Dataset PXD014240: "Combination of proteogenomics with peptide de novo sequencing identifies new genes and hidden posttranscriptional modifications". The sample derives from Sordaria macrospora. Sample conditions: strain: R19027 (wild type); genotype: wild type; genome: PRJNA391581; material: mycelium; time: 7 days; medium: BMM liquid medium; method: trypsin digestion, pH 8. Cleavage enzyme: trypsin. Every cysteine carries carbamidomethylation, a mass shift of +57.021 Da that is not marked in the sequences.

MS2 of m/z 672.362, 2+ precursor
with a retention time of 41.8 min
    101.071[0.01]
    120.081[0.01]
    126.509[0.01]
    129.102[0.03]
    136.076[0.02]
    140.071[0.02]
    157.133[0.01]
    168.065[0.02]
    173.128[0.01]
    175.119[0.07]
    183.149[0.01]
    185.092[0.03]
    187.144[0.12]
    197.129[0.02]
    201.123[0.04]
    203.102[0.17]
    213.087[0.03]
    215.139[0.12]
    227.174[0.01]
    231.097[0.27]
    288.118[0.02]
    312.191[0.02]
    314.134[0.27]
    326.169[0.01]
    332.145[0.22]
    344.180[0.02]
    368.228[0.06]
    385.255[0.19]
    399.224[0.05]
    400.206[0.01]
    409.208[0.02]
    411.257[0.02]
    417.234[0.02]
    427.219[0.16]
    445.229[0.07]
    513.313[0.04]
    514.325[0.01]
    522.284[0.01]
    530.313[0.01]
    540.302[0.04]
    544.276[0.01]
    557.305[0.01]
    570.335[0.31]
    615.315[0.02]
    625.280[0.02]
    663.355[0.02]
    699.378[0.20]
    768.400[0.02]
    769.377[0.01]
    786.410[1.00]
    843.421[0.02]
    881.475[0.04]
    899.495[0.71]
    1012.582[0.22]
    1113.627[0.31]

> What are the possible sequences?
TETLLSEGQPLR
Est. probability: 99%
Alternatives: none

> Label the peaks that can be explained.
* 786.41 = y7
* 899.50 = y8
* 1113.63 = y10
* 570.34 = y5
* 314.13 = b3-H2O
* 231.10 = b2
* 332.15 = b3
* 1012.58 = y9
* 699.38 = y6
* 385.26 = y3
* 203.10 = a2
* 427.22 = b4-H2O
* 215.14 = int(TL)
* 187.14 = int(TL-CO)
* 445.23 = b4
* 175.12 = y1
* 368.23 = y3-NH3
* 540.30 = b5-H2O
* 881.48 = y8-H2O
* 513.31 = y4
* 201.12 = int(LS)
* 213.09 = b2-H2O
* 417.23 = a4
* 197.13 = int(TL-H2O)
* 663.36 = precursor-H2O²⁺
* 344.18 = int(ETL)
* 768.40 = y7-H2O
* 101.07 = immonium Q
* 769.38 = y7-NH3
* 326.17 = int(ETL-H2O)
* 227.17 = int(LL)
* 173.13 = int(LS-CO)